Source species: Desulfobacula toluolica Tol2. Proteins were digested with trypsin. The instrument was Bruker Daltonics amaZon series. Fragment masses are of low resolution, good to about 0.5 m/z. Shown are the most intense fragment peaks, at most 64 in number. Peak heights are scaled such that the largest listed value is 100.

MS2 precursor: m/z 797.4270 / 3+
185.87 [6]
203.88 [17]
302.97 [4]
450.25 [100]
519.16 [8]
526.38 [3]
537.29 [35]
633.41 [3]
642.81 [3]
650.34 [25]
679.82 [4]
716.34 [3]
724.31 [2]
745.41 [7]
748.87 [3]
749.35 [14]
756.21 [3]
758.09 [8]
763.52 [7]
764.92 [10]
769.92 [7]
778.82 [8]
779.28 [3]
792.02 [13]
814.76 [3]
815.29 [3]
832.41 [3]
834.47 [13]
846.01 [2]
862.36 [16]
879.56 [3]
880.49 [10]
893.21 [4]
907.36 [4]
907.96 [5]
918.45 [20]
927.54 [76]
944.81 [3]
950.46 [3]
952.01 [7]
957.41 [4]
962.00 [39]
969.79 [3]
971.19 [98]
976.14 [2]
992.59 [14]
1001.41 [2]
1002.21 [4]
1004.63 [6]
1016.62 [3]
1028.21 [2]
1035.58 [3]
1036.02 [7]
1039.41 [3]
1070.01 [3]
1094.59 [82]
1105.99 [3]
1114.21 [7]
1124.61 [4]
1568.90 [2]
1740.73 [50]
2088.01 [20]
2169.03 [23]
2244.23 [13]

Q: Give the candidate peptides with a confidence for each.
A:
1. IFEVSGTKPGQELGLALLSFVGK, probability 0.99

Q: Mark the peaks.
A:
mz,ion
450.25,y4+
971.19,b19++
1094.59,b21++
927.54,b18++
1740.73,b17+
962.00,b19-H2O++
537.29,y5+
650.34,y6+
918.45,b18-H2O++
2088.01,b20+
862.36,b8+
834.47,y8+
2244.23,b22+
764.92,y15++
519.16,y5-H2O+
778.82,b15++
952.01,y19++
745.41,y7-H2O+
763.52,y7+
769.92,b15-H2O++
1004.63,y10+
907.96,y18++
1035.58,b20-H2O++
1016.62,b10+
879.56,y17++